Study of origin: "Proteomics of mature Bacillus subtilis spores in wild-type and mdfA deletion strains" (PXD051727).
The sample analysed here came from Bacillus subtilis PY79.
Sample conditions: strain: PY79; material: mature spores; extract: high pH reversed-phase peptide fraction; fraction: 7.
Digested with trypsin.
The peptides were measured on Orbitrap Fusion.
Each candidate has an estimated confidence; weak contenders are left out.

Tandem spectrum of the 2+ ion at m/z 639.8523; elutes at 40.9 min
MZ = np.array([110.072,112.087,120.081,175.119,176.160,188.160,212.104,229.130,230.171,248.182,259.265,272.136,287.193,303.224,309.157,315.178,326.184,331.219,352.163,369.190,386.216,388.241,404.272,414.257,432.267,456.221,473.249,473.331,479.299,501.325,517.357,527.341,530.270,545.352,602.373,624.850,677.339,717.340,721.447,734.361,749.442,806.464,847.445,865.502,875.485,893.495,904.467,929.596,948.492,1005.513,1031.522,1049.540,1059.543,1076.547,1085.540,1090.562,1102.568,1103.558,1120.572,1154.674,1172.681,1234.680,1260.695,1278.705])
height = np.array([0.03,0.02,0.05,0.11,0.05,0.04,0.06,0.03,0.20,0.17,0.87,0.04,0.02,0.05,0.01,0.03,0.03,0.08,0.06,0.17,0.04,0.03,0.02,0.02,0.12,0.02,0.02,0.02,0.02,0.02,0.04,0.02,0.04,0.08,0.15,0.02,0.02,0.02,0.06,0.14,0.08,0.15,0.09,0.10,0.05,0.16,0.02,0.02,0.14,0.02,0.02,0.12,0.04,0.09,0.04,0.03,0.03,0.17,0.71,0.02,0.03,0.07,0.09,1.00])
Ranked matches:
  [TMT6plex]-TTIGFGSPNR (confidence 99%)
PTMs: a TMT 6/10/11-plex tag on the N-terminus; Precursor mass error: -2.4 ppm; Bond coverage: 8 of 9; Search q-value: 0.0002; Protein match: Transketolase (tkt, P45694); Residues: 246-255; Species: Bacillus subtilis; Measured neutral mass: 1277.690 Da; Order taken from the database: P8-N9
Peak identities:
175.119  y1
386.216  y3
473.249  y4
530.270  y5
677.339  y6
734.361  y7
847.445  y8
948.492  y9
331.219  b1
432.267  b2
545.352  b3
602.373  b4
749.442  b5
806.464  b6
893.495  b7
272.136  y2-NH3
369.190  y3-NH3
456.221  y4-NH3
717.340  y7-NH3
414.257  b2-H2O
527.341  b3-H2O
875.485  b7-H2O
303.224  a1
404.272  a2
517.357  a3
721.447  a5
865.502  a7
1278.705  precursor
112.087  R-NH3 immonium
120.081  F immonium
230.171  cleaved tag